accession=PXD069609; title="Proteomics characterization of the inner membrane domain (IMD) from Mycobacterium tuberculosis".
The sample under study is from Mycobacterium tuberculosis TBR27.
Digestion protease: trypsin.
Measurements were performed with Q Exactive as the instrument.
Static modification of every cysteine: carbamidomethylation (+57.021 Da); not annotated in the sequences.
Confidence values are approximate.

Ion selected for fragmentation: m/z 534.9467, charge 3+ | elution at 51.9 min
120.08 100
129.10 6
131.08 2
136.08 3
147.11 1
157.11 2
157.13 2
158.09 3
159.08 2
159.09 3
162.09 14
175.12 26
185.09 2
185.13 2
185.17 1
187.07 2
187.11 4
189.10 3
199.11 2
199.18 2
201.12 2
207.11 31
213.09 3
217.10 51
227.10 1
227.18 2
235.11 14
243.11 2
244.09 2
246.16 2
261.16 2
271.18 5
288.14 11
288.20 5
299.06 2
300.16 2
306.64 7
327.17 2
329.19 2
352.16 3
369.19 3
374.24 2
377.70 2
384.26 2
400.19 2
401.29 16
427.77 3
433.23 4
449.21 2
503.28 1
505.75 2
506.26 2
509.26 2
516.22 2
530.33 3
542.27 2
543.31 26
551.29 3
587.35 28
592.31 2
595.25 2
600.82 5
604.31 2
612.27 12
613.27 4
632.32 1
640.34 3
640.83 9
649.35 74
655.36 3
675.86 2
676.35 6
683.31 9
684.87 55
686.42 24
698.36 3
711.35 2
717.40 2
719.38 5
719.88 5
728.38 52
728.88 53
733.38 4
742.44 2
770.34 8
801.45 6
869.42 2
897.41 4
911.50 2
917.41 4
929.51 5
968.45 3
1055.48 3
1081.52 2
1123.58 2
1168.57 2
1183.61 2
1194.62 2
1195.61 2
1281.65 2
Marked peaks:
* 175.12 = y1 +R
* 288.20 = y2 +L
* 401.29 = y3 +L
* 530.33 = y4 +E
* 587.35 = y5 +G
* 686.42 = y6 +V
* 801.45 = y7 +D
* 929.51 = y8 +Q
* 543.31 = y9^2 +R
* 600.82 = y10^2 +D
* 649.35 = y11^2 +P
* 433.23 = y11^3
* 684.87 = y12^2 +A
* 728.38 = y13^2 +S
* 235.11 = b2 +FS
* 917.41 = b8
* 157.11 = y1-H2O
* 158.09 = y1-NH3
* 271.18 = y2-NH3
* 384.26 = y3-NH3
* 911.50 = y8-H2O
* 1183.61 = y10-NH3
* 592.31 = y10-NH3^2
* 640.34 = y11-H2O^2
* 640.83 = y11-NH3^2
* 675.86 = y12-H2O^2
* 676.35 = y12-NH3^2
* 719.38 = y13-H2O^2
* 217.10 = b2-H2O
* 288.14 = b3-H2O
* 207.11 = a2
* 131.08 = internal-SA-CO
* 159.08 = internal-SA
* 185.09 = internal-PD-CO
* 187.07 = internal-GE
* 199.18 = internal-LL-CO
* 213.09 = internal-PD
* 227.18 = internal-LL
* 244.09 = internal-QD
* 300.16 = internal-GEL
* 369.19 = internal-PDR
* 400.19 = internal-DRQ
* 612.27 = internal-PDRQD
* 120.08 = immonium F
* 613.27 = internal-PDRQD+i
* 719.88 = y13-H2O^2+i
* 728.88 = y13^2+i
Assignment: FSAPDRQDVGELLR
P(correct): 99%
Error: +1.3 ppm | Matched intensity: 82% | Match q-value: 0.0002 | Protein's organism: Mycobacterium tuberculosis | Precursor neutral mass: 1601.818 Da | Order not fixed by the main ion series: none